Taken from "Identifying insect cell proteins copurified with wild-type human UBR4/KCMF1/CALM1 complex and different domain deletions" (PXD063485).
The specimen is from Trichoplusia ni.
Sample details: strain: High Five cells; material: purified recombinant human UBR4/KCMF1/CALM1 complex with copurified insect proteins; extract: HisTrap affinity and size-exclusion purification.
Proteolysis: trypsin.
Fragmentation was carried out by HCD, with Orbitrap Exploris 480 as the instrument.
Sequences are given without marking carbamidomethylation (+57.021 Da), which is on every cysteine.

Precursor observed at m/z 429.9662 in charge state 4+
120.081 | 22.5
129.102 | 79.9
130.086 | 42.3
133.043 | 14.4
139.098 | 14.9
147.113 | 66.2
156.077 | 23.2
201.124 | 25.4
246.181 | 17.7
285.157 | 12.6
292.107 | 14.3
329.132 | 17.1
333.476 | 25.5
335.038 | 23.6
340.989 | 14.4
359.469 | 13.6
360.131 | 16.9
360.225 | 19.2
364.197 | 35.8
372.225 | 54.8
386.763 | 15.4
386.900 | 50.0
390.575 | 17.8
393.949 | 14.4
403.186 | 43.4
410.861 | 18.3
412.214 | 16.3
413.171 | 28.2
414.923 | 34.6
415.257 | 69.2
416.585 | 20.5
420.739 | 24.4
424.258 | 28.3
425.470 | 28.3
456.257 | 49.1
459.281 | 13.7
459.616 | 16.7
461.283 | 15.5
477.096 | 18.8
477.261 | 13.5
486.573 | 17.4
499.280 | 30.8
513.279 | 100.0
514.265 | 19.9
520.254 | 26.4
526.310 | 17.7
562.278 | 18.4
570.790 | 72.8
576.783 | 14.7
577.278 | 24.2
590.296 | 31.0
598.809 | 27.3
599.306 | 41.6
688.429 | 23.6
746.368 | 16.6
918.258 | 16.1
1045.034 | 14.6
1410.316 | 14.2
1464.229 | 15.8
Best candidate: LREDGRLANDGCNVK (secure, 99%)
PTMs: only the fixed ones
Molecular formula: C68H117N25O25S
Calculated mass: 1715.8373 Da
Share of listed intensity explained: 44%
Cleavages seen: 10 of 14
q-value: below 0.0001
Protein match: Large ribosomal subunit protein uL16 (LOC113504531, A0A7E5WQP8)
Location: 184-198
Precursor neutral mass: 1715.836 Da
Residues whose order the peaks leave open: L1-D4, G5-R6
Assigned peaks: y1-H2O (129.10); y1-NH3 (130.09); immonium C(cam) (133.04); y1 (147.11); y2 (246.18); y3 (360.23); b6 2+ (364.20); b7 2+ (420.74); prec-H2O 4+ (425.47); b8 2+ (456.26); b9 2+ (513.28); b4 (514.27); y4 (520.25); b10-NH3 2+ (562.28); b10 2+ (570.79); y5 (577.28); b11-H2O 2+ (590.30); b11 2+ (599.31)